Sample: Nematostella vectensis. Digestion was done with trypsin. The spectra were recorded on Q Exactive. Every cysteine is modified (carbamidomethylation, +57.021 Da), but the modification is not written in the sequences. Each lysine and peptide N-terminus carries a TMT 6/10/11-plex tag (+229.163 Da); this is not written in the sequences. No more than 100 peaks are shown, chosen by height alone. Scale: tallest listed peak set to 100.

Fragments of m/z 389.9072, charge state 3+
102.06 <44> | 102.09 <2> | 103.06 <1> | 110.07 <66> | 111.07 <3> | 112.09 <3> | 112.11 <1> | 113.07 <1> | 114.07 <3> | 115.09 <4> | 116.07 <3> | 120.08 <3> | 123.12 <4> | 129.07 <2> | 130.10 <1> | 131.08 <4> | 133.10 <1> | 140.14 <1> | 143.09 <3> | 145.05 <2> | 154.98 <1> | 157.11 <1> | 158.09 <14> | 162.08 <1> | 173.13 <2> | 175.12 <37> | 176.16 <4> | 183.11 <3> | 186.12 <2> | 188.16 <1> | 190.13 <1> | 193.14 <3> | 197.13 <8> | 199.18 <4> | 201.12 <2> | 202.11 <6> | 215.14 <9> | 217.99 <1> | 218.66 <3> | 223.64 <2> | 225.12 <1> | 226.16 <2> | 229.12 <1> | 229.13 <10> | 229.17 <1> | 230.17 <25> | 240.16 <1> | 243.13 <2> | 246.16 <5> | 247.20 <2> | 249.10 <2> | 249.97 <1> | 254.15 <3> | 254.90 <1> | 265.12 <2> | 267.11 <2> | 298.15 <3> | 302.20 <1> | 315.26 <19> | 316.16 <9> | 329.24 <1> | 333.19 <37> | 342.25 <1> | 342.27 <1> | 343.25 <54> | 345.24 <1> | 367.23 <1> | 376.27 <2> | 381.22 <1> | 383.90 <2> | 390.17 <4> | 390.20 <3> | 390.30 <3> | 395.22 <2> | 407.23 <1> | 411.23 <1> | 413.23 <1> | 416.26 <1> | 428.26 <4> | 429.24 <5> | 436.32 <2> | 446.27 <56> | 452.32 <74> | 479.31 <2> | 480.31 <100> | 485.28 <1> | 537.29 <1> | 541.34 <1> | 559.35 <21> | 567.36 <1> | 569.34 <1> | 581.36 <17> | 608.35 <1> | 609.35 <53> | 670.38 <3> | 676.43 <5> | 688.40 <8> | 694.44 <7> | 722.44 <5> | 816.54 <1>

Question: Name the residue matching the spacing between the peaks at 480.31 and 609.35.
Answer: The gap equals 129.04 and corresponds to glutamate (E), which has a residue mass of 129.04.

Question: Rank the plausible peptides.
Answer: LHEILSAR
Match probability: 99%

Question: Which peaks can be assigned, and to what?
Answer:
b2 480.31
a2 452.32
imm(H) 110.07
y4 446.27
b1 343.25
b3 609.35
imm(E) 102.06
y1 175.12
y3 333.19
tag ion 230.17
y5 559.35
a1 315.26
a3 581.36
y1-NH3 158.09
y2-NH3 229.13
int. EI-CO 215.14
y3-NH3 316.16
y6 688.40
a4 694.44
b4 722.44
y4-NH3 429.24
y2 246.16
y4-H2O 428.26
imm(R-NH3) 112.09
y6-H2O 670.38
imm(H) isotope 111.07
int. LS-H2O 183.11
int. EI 243.13
parent-H2O+++ 383.90
int. LS 201.12
int. LS-CO 173.13
int. HE 267.11
y4++ 223.64
int. HE-H2O 249.10
y5-H2O 541.34
imm(E) isotope 103.06
y7++ 413.23
int. EI-H2O 225.12
y1-H2O 157.11